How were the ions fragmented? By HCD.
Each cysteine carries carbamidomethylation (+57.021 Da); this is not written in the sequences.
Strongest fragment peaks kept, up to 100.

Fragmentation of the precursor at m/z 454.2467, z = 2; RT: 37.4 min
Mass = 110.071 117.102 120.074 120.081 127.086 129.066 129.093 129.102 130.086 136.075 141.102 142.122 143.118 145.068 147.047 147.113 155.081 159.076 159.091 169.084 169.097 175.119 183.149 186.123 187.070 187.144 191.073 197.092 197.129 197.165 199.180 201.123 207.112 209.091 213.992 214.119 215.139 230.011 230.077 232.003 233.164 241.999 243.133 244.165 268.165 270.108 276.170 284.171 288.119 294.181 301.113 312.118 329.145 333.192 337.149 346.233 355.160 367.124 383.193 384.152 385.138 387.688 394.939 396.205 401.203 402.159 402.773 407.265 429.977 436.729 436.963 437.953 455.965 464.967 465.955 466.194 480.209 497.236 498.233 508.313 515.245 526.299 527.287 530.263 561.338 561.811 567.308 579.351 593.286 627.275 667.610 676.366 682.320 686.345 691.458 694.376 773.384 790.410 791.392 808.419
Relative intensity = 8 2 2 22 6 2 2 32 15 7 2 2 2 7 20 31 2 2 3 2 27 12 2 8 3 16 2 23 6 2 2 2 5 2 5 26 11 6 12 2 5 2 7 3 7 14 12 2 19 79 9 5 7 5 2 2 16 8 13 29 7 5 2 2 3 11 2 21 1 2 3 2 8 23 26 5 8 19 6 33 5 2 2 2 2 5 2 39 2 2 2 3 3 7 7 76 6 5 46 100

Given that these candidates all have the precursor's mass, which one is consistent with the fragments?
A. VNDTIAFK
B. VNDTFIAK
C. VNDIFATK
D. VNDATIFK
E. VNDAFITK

Candidate D. Matching the b and y ions to the spectrum gives 7 for A, 6 for B, 6 for C, 9 for D and 7 for E.

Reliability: 99%
Marked peaks:
120.081 → F immonium
129.102 → y_1-H2O
130.086 → y_1-NH3
147.113 → y_1
159.076 → internal DA-CO
186.123 → a_2
187.070 → internal DA
187.144 → internal TI-CO
197.092 → b_2-NH3
197.129 → internal TI-H2O
214.119 → b_2
215.139 → internal TI
230.077 → internal ND
270.108 → internal DAT-H2O
276.170 → y_2-H2O
288.119 → internal DAT
294.181 → y_2
301.113 → internal NDA
312.118 → b_3-NH3
329.145 → b_3
401.203 → internal DATI
402.159 → internal NDAT
407.265 → y_3
508.313 → y_4
561.338 → y_5-H2O
579.351 → y_5
676.366 → y_6-H2O
694.376 → y_6
790.410 → y_7-H2O
791.392 → y_7-NH3
808.419 → y_7